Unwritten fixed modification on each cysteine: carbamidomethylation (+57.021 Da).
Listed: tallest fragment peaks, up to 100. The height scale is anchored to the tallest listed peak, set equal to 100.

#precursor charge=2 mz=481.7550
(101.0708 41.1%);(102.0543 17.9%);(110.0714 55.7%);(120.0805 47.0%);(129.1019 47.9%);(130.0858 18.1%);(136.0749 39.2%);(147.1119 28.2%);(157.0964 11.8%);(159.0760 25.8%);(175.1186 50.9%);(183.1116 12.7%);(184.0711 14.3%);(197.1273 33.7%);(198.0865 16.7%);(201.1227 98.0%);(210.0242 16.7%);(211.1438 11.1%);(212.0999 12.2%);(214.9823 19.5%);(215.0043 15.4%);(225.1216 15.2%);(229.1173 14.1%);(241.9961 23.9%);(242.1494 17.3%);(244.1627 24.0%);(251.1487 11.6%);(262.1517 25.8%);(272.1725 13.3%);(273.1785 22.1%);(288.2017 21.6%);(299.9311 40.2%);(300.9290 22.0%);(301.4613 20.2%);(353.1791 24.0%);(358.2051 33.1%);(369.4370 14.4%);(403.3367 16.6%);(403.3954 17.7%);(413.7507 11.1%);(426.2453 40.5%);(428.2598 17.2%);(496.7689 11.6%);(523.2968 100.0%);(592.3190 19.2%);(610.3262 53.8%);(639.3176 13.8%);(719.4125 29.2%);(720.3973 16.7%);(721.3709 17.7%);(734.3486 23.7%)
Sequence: [Gln->pyro-Glu]-QLQSPPGPR
Match confidence: 0.99
Mods: cyclisation to pyroglutamate on the N-terminus
Calculated monoisotopic mass: 961.4981 Da
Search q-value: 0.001
Order not shown by the fragments: Q1-L2, P6-G7
Assigned peaks: 523.2968 y(5); 610.3262 y(6); 175.1186 y(1); 101.0708 imm. Q; 426.2453 y(4); 197.1273 a(2); 262.1517 y(5) 2+; 353.1791 b(3); 592.3190 y(6)-H2O; 721.3709 y(7)-NH3; 225.1216 b(2); 272.1725 y(2)

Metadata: Sample source (organism): Sus scrofa domesticus. Cleavage enzyme: trypsin. These are HCD spectra acquired on Q Exactive HF.